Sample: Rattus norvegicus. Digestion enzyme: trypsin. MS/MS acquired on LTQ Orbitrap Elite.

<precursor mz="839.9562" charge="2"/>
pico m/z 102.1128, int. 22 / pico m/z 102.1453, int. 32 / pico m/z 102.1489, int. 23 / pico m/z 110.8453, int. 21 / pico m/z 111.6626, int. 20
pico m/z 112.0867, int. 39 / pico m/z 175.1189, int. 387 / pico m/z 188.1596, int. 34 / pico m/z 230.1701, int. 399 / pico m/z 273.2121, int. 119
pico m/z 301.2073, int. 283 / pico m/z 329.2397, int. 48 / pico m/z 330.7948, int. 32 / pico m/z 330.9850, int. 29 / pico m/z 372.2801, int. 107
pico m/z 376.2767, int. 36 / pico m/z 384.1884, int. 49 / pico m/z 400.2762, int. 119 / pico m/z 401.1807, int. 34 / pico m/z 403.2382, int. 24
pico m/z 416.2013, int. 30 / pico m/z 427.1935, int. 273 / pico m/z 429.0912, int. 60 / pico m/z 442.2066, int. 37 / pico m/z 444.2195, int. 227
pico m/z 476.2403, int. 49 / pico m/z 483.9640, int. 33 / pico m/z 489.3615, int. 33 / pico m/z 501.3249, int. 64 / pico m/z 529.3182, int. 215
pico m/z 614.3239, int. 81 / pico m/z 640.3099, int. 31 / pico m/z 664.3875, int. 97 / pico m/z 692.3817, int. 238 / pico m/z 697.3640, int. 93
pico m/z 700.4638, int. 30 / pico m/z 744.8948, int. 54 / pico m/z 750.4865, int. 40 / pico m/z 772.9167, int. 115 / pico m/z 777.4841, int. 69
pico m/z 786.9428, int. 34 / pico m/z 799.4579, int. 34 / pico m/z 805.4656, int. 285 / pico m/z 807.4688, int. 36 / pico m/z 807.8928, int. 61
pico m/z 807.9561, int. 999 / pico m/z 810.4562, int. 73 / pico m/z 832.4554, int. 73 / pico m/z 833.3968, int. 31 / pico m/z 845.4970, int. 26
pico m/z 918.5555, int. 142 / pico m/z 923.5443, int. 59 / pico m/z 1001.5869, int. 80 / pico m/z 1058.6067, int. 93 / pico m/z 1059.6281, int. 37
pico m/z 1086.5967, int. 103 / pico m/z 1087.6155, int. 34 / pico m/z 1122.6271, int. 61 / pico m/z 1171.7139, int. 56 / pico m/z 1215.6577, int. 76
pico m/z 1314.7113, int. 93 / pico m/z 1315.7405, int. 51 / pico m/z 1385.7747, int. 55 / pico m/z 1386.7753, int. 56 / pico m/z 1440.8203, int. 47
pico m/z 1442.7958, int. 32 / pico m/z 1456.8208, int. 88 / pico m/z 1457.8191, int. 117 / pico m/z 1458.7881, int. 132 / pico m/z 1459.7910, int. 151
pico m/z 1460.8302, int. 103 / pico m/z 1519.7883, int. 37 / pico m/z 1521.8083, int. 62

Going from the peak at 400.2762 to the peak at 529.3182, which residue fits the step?
The observed gap, 129.0420, agrees with the residue mass of glutamate (E), 129.0426.

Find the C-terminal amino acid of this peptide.
Arginine [R].

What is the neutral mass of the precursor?
1677.898 Da, where the mass equals 2 times (m/z − 1.00728).

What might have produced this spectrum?
(tmt)-AVEYLLM(ox)GIPGDR
Est. probability: 0.99

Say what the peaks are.
immonium R-NH3 (112.0867) | y1 (175.1189) | whole tag (230.1701) | a1 (273.2121) | b1 (301.2073) | a2 (372.2801) | b2 (400.2762) | y4-NH3 (427.1935) | y4 (444.2195) | a3 (501.3249) | b3 (529.3182) | y6 (614.3239) | a4 (664.3875) | b4 (692.3817) | y7-CH4SO (697.3640) | b5 (805.4656) | prec-CH4SO^2 (807.9561) | b6 (918.5555) | b7-CH4SO (1001.5869) | b8-CH4SO (1058.6067) | y10-CH4SO (1086.5967) | y12-CH4SO (1314.7113)

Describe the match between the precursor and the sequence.
Expected m/z 839.9554; deviation +0.9 ppm.

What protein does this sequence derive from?
UV excision repair protein RAD23 homolog B (Rad23b, Q4KMA2), residues 221 to 233.

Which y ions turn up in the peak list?
y1, y4 and y6.